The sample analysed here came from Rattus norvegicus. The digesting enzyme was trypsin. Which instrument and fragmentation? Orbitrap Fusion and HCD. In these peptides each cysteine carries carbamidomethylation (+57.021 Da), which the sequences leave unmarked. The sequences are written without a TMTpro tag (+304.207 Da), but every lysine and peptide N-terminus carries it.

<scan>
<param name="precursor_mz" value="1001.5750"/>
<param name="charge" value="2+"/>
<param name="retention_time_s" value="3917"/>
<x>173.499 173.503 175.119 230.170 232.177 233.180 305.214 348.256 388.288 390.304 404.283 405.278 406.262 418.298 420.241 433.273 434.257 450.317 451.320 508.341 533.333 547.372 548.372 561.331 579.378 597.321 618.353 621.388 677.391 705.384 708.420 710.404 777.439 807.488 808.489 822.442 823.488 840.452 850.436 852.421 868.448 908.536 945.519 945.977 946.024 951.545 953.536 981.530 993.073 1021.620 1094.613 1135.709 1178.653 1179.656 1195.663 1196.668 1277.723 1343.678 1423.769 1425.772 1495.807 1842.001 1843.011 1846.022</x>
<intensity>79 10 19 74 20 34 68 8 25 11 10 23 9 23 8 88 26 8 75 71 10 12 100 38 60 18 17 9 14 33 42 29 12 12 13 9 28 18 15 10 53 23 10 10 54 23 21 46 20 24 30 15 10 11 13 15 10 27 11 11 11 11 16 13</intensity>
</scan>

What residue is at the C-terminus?
Residue: lysine (K).

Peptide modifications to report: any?
None to report.

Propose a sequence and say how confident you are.
- QQGSYILTVEAGK (99%)

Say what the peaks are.
305.214 tag ion | 405.278 a1 | 433.273 b1 | 451.320 y1 | 508.341 y2 | 533.333 a2 | 561.331 b2 | 579.378 y3 | 618.353 b3 | 677.391 a4 | 705.384 b4 | 708.420 y4 | 807.488 y5 | 840.452 a5 | 850.436 b5-H2O | 868.448 b5 | 908.536 y6 | 953.536 a6 | 981.530 b6 | 1021.620 y7 | 1094.613 b7 | 1195.663 b8 | 1196.668 b8 iso1 | 1423.769 b10

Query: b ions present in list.
b1, b2, b3, b4, b5, b6, b7, b8 and b10.

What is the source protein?
Spectrin repeat containing nuclear envelope protein 1 (Syne1, A0ABK0LEP2), residues 7620 to 7632 (shared; other genes: 1).

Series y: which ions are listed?
y1, y2, y3, y4, y5, y6 and y7.